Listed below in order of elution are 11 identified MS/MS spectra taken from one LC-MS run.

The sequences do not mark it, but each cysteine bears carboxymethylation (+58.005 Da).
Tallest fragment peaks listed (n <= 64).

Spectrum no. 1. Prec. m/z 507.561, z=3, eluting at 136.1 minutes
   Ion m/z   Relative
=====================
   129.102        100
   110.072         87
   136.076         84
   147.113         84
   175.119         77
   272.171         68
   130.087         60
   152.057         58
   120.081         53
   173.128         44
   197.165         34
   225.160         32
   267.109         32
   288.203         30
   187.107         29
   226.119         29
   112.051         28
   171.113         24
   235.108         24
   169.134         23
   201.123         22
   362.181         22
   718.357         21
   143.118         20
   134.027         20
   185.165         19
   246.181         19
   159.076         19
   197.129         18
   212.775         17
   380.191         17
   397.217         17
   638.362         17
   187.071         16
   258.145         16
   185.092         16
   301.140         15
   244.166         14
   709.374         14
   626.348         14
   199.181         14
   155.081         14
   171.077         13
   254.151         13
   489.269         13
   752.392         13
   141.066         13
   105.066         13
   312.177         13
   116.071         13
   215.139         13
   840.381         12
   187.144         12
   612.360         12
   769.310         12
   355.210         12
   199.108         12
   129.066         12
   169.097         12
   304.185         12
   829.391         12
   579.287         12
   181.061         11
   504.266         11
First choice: HELQANCYEEVK (prob. 99%)
Mods: only the fixed ones | Calculated monoisotopic mass: 1519.6613 Da | Matched intensity: 32% | Neutral mass: 1519.661 Da
Explained peaks: 110.07 Imm-H, 129.10 y1-H2O, 130.09 y1-NH3, 136.08 Imm-Y, 147.11 y1, 246.18 y2, 267.11 b2, 362.18 b3-H2O, 380.19 b3, 504.27 y4, 579.29 b5

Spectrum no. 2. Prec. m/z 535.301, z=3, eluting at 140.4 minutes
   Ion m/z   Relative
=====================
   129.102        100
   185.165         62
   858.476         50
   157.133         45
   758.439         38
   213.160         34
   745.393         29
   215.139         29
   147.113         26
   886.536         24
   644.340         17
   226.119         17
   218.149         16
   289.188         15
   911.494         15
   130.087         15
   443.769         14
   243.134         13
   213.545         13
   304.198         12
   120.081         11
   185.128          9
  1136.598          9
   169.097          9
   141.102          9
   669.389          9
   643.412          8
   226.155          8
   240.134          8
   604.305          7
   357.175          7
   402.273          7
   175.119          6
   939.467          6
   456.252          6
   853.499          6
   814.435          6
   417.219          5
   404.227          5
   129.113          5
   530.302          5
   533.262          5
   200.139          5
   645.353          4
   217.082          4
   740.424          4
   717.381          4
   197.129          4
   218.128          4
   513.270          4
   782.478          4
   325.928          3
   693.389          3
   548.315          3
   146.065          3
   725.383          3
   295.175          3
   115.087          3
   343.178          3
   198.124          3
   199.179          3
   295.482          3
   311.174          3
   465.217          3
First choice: LEPKPQPPLAEAASR (prob. 90%)
Mods: none | Calculated monoisotopic mass: 1602.8730 Da | Matched intensity: 14% | Neutral mass: 1602.881 Da
Explained peaks: 129.11 Imm-R, 175.12 y1, 215.14 a2, 243.13 b2, 404.23 y4, 456.25 y9(2+), 533.26 y5, 548.32 b5-NH3, 604.31 y6, 693.39 b6, 717.38 y7, 814.44 y8, 911.49 y9, 1136.60 y11

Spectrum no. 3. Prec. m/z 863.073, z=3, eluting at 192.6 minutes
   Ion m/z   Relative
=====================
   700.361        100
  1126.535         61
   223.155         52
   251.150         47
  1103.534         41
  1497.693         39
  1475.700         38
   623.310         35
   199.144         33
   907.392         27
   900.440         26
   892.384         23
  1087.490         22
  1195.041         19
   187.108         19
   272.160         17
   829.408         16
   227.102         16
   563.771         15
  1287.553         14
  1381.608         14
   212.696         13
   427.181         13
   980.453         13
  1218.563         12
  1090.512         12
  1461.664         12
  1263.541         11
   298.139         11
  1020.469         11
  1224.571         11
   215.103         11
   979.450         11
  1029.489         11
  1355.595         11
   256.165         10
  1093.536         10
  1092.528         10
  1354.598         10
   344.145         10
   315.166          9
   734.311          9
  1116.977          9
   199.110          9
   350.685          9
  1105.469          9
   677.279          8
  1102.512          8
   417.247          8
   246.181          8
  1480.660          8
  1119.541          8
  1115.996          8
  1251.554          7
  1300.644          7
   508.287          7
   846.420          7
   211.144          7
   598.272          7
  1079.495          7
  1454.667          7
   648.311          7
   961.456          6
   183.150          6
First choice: VVGTGPPDTHEPLCPEAEPGELER (prob. 99%)
Mods: only the fixed ones | Calculated monoisotopic mass: 2586.1908 Da | Matched intensity: 47% | Neutral mass: 2586.197 Da
Explained peaks: 183.15 internal PL-CO, 199.14 b2, 211.14 internal PL, 227.10 internal EP, 256.17 b3, 298.14 internal PEA, 315.17 internal VGTG, 350.69 y6(2+), 417.25 y3, 427.18 internal PEAE, 563.77 y10(2+), 700.36 y6, 829.41 y7, 900.44 y8, 961.46 b10, 1029.49 y9, 1087.49 y19(2+), 1090.51 b11, 1116.00 y20(2+), 1126.54 y10, 1195.04 y22(2+), 1287.55 y11, 1300.64 b13, 1461.66 b14, 1480.66 y13-NH3, 1497.69 y13

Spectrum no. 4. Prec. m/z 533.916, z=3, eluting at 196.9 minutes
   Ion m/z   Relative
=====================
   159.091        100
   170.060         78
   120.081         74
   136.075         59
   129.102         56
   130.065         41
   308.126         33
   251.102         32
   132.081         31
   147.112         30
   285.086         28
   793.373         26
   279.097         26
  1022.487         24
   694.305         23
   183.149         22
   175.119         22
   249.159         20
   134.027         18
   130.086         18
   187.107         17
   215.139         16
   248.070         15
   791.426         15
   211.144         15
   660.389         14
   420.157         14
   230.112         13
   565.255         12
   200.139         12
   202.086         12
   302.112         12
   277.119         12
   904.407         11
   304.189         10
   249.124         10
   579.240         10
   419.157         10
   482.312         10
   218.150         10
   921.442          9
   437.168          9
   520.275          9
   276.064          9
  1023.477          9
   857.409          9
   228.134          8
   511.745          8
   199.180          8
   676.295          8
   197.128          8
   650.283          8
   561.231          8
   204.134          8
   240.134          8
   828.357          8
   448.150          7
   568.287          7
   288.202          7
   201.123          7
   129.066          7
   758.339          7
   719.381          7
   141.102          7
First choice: WDYLTQVEKECK (prob. 99%)
Mods: only the fixed ones | Calculated monoisotopic mass: 1598.7287 Da | Matched intensity: 36% | Neutral mass: 1598.726 Da
Explained peaks: 129.10 y1-H2O, 130.09 y1-NH3, 136.08 Imm-Y, 147.11 y1, 159.09 Imm-W, 302.11 b2, 308.13 y2, 419.16 y3-H2O, 437.17 y3, 511.75 y8(2+), 568.29 y9(2+), 676.30 y5-H2O, 694.31 y5, 793.37 y6, 904.41 y7-NH3, 1022.49 y8

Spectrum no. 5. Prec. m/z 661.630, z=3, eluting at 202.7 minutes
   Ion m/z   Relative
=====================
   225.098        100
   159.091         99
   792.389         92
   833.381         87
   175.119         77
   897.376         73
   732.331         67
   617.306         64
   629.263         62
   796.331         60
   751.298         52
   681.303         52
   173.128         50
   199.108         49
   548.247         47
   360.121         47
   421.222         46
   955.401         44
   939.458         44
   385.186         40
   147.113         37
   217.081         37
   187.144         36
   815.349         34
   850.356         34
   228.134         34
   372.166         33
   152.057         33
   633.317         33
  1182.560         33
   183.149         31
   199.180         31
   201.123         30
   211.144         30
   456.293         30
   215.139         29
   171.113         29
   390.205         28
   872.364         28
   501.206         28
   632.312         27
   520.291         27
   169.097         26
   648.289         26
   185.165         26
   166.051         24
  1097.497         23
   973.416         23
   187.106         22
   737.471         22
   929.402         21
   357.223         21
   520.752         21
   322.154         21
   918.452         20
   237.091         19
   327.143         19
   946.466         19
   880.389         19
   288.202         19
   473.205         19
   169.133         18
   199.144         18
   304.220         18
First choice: SHFEQWGTLTDCVVM(+15.99)R (prob. 99%)
Mods: oxidation on M15 | Calculated monoisotopic mass: 1981.8662 Da | Matched intensity: 46% | Neutral mass: 1981.868 Da
Explained peaks: 159.09 Imm-W, 175.12 y1, 225.10 b2, 322.15 y2, 357.22 y3-CH4SO, 372.17 b3, 421.22 y3, 456.29 y4-CH4SO, 501.21 b4, 520.29 y4, 617.31 y5-CH4SO, 629.26 b5, 681.30 y5, 732.33 y6-CH4SO, 796.33 y6, 815.35 b6, 833.38 y7-CH4SO, 872.36 b7, 897.38 y7, 946.47 y8-CH4SO, 955.40 b8-H2O, 973.42 b8

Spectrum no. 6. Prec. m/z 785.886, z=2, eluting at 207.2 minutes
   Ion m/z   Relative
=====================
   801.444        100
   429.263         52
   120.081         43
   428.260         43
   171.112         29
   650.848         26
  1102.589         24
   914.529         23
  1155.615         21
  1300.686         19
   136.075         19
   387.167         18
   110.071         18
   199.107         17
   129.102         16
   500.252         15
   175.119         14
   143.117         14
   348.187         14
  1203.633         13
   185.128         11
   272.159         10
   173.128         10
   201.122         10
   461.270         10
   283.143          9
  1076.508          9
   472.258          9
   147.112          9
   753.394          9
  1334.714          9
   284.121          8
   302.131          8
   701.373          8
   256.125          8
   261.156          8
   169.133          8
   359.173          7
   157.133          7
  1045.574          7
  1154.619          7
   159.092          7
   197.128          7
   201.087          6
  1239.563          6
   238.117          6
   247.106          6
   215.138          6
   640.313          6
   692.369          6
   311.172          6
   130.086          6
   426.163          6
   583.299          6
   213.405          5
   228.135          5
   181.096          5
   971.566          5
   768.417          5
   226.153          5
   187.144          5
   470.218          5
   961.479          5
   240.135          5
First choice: LAFYDLQETDLDK (prob. 90%)
Mods: none | Calculated monoisotopic mass: 1569.7563 Da | Matched intensity: 15% | Neutral mass: 1569.757 Da
Explained peaks: 120.08 Imm-F, 129.10 y1-H2O, 130.09 y1-NH3, 136.08 Imm-Y, 147.11 y1, 157.13 a2, 185.13 b2, 961.48 y8, 1076.51 y9, 1239.56 y10
Likely also present: GLTPTGMLPSGVLSGGK [z=2] - 171.11 b2, 261.16 y3, 272.16 b3, 348.19 y4, 461.27 y5, 801.44 y9, 914.53 y10, 1045.57 y11, 1102.59 y12, 1203.63 y13, 1300.69 y14

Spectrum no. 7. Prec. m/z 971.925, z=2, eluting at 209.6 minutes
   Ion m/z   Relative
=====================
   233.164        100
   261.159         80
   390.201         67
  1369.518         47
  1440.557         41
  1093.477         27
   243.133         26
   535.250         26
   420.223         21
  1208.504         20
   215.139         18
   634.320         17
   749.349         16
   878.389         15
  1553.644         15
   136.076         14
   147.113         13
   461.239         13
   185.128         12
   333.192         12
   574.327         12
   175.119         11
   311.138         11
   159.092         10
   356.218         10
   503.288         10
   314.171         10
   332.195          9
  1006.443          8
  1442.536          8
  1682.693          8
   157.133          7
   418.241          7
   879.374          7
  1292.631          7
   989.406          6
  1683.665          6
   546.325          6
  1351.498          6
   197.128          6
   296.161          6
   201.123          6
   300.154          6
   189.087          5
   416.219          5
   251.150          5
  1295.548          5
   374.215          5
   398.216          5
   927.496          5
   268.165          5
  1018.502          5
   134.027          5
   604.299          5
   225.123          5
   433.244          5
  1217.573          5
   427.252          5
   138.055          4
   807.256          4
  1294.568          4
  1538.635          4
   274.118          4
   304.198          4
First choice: FLELACDSQEDVDSWK (prob. 99%)
Mods: only the fixed ones | Calculated monoisotopic mass: 1941.8302 Da | Matched intensity: 77% | Neutral mass: 1941.835 Da
Explained peaks: 147.11 y1, 157.13 internal LA-CO, 159.09 Imm-W, 185.13 internal LA, 215.14 internal LE-CO, 225.12 internal LE-H2O, 233.16 a2, 243.13 internal LE, 261.16 b2, 274.12 internal SW, 296.16 internal ELA-H2O, 314.17 internal ELA, 333.19 y2, 356.22 internal LEL, 390.20 b3, 420.22 y3, 427.25 internal LELA, 503.29 b4, 535.25 y4, 546.33 a5, 574.33 b5, 634.32 y5, 749.35 y6, 878.39 y7, 1006.44 y8, 1093.48 y9, 1208.50 y10, 1351.50 y11-H2O, 1369.52 y11, 1440.56 y12, 1553.64 y13, 1682.69 y14

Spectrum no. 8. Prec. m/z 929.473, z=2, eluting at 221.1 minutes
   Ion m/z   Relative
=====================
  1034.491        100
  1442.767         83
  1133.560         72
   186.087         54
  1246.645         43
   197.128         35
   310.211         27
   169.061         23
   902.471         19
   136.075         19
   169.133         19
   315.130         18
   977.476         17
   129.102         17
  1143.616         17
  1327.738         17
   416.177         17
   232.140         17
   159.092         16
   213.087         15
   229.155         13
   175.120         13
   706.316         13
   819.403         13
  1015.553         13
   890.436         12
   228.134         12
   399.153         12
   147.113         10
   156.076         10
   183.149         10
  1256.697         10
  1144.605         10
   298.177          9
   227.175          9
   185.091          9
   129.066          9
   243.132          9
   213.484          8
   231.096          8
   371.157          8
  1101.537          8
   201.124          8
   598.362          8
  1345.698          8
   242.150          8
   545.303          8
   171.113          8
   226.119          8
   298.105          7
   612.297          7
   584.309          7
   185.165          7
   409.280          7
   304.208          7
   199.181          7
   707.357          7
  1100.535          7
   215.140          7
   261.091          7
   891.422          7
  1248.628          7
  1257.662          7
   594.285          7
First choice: GQETPVIVGSALCALEGR (prob. 99%)
Mods: only the fixed ones | Calculated monoisotopic mass: 1856.9302 Da | Matched intensity: 66% | Neutral mass: 1856.931 Da
Explained peaks: 169.06 b2-NH3, 169.13 internal PV-CO, 175.12 y1, 186.09 b2, 197.13 internal PV, 213.09 internal ET-H2O, 215.14 internal LE-CO, 231.10 internal ET, 232.14 y2, 243.13 internal LE, 298.11 b3-NH3, 298.18 internal TPV, 310.21 internal PVI, 315.13 b3, 399.15 b4-NH3, 409.28 internal PVIV, 416.18 b4, 545.30 y5, 594.29 b6-H2O, 612.30 b6, 706.32 y6, 819.40 y7, 890.44 y8, 977.48 y9, 1034.49 y10, 1133.56 y11, 1246.65 y12, 1345.70 y13, 1442.77 y14

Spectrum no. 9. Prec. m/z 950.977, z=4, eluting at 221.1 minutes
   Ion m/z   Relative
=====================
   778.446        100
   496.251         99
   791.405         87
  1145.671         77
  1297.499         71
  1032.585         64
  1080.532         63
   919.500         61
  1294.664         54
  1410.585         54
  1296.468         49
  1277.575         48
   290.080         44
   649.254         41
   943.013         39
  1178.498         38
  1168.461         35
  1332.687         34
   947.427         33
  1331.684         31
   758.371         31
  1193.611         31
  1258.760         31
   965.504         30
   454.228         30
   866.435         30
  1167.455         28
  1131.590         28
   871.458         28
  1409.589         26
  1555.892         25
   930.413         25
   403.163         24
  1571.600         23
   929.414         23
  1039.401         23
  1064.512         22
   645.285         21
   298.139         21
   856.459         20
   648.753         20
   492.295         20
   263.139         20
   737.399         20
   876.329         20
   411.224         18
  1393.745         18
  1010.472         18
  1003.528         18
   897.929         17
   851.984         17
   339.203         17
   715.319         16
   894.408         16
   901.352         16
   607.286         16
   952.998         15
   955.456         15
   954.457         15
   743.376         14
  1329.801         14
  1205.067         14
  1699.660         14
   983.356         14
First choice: FTKPELDACDVPEKYPQLFQVTLDVELQPHDK (prob. 90%)
Mods: only the fixed ones | Calculated monoisotopic mass: 3799.8655 Da | Matched intensity: 25% | Neutral mass: 3799.879 Da
Explained peaks: 339.20 internal PQL, 496.25 y4, 607.29 y5-NH3, 737.40 y6, 743.38 internal PEKYPQ, 866.44 y7, 897.93 b15(2+), 965.50 y8, 1010.47 b17(2+), 1080.53 y9, 1178.50 b10, 1193.61 y10, 1277.58 b11, 1294.66 y11, 1393.75 y12

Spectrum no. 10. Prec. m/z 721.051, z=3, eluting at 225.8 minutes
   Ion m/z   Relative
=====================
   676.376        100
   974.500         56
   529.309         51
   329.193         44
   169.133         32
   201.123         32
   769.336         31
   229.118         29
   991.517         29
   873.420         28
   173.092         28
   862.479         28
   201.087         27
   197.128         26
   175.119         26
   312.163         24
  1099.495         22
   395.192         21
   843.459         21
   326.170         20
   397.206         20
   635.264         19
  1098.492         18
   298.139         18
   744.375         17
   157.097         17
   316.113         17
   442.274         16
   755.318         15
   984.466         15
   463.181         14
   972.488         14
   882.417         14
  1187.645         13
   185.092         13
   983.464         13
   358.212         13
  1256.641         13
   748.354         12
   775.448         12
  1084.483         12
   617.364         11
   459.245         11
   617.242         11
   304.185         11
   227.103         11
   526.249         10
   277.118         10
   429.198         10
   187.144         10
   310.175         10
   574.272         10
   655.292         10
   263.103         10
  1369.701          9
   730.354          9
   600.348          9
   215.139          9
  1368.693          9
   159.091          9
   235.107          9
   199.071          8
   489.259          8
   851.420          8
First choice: DLEKPFLMPVESVFSIPGR (prob. 99%)
Mods: none | Calculated monoisotopic mass: 2160.1289 Da | Matched intensity: 49% | Neutral mass: 2160.131 Da
Explained peaks: 169.13 internal PV-CO, 175.12 y1, 197.13 internal PV, 201.12 a2, 229.12 b2, 235.11 internal FS, 312.16 y3-NH3, 326.17 internal PVE, 329.19 y3, 358.21 internal PFL, 442.27 y4, 529.31 y5, 676.38 y6, 775.45 y7, 843.46 b7, 862.48 y8, 974.50 b8, 991.52 y9, 1187.65 y11, 1368.69 b12-H2O, 1369.70 b12-H2O 13C

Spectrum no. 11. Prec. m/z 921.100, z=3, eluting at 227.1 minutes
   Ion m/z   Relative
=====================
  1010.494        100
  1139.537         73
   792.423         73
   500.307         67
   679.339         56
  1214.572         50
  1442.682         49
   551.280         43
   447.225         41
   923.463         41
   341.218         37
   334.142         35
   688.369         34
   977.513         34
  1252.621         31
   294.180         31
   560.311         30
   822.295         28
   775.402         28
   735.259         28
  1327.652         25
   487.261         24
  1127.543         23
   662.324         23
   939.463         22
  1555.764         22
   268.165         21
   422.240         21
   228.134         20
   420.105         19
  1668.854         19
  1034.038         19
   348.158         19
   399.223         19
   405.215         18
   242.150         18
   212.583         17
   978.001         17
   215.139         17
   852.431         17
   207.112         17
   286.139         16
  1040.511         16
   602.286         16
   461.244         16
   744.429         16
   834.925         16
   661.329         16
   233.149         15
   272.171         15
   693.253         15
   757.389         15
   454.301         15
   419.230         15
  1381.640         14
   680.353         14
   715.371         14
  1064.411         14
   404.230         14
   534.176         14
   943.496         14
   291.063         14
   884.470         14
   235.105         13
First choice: VSM(+15.99)ILQSPAFCEELESMIQEQFK (prob. 99%)
Mods: oxidation on M3 | Calculated monoisotopic mass: 2760.2696 Da | Matched intensity: 54% | Neutral mass: 2760.278 Da
Explained peaks: 242.15 internal LQ, 291.06 internal CE, 294.18 y2, 334.14 b3, 348.16 internal SM(+15.99)I, 404.23 y3-H2O, 405.22 y3-NH3, 419.23 a4, 420.11 internal CEE, 422.24 y3, 447.23 b4, 461.24 internal SM(+15.99)IL, 551.28 y4, 560.31 b5, 661.33 y5-H2O, 679.34 y5, 688.37 b6, 735.26 internal PAFCEE, 757.39 b7-H2O, 775.40 b7, 792.42 y6, 923.46 y7, 943.50 b9, 1010.49 y8, 1139.54 y9, 1214.57 y20(2+), 1252.62 y10

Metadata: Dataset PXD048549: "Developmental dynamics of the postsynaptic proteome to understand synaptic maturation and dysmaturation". The study covers Callithrix jacchus and Mus musculus. The sample: health: normal; time: adult; extract: postsynaptic density fraction. The proteins had been digested by trypsin. Mass spectrometer: Q Exactive HF-X. Fragmentation method: HCD.